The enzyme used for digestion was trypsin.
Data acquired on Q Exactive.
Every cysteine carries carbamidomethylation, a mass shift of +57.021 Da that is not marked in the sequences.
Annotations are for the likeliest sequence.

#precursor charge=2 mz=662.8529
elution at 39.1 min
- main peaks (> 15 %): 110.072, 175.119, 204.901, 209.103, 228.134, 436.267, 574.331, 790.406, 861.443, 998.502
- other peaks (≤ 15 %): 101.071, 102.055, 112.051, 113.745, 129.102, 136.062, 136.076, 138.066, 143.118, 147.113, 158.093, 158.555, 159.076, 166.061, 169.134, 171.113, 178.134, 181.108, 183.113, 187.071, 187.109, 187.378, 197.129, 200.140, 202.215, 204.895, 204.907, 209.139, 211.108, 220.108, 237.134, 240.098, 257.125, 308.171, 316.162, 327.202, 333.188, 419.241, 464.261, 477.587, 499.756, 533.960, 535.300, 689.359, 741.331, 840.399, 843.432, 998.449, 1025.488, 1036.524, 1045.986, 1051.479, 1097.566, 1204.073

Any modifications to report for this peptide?
Nope.

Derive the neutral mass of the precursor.
By the relation M = (m/z − 1.00728) × 2, M is 1323.691 Da.

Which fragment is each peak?
y_1: 175.119
y_3: 333.188
y_5: 574.331
y_6: 689.359
y_7: 790.406
y_8: 861.443
y_9: 998.502
y_9++: 499.756
y_10: 1097.566
b_2: 228.134
b_3: 327.202
b_4: 464.261
b_5: 535.300
y_1-NH3: 158.093
y_3-NH3: 316.162
y_8-H2O: 843.432
b_2-NH3: 211.108
a_2: 200.140
a_4: 436.267
internal-SA: 159.076
internal-HA-CO: 181.108
internal-HA: 209.103
internal-VH-CO: 209.139
internal-VH: 237.134
internal-VHA: 308.171
Q immonium: 101.071
H immonium: 110.072

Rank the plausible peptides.
LNVHATDQISAR (99%)

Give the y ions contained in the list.
y1, y3, y5, y6, y7, y8, y9 and y10.

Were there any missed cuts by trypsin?
No missed cleavages.

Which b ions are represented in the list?
b2, b3, b4 and b5.